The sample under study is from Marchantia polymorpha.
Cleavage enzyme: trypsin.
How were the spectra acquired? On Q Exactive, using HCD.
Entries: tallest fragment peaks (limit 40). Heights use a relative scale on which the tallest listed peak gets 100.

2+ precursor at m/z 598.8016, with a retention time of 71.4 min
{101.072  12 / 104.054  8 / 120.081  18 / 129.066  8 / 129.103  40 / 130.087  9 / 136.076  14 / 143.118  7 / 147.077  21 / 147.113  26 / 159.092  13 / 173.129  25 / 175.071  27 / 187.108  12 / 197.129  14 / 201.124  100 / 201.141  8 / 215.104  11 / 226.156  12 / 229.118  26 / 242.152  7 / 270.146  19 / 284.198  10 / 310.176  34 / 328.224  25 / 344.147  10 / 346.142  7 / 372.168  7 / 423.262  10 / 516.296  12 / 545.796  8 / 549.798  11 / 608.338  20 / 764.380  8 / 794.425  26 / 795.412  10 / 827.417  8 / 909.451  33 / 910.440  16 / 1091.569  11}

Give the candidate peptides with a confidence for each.
SSIDWGQIYK
Match confidence: near certain, 99%

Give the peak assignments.
101.072  immonium Q
129.103  y1-18
130.087  y1-17
136.076  immonium Y
147.077  a2
147.113  y1
159.092  immonium W
175.071  b2
270.146  b3-18
310.176  y2
372.168  internal WGQ
423.262  y3
608.338  y5
794.425  y6
909.451  y7
1091.569  y9-18

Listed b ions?
b2.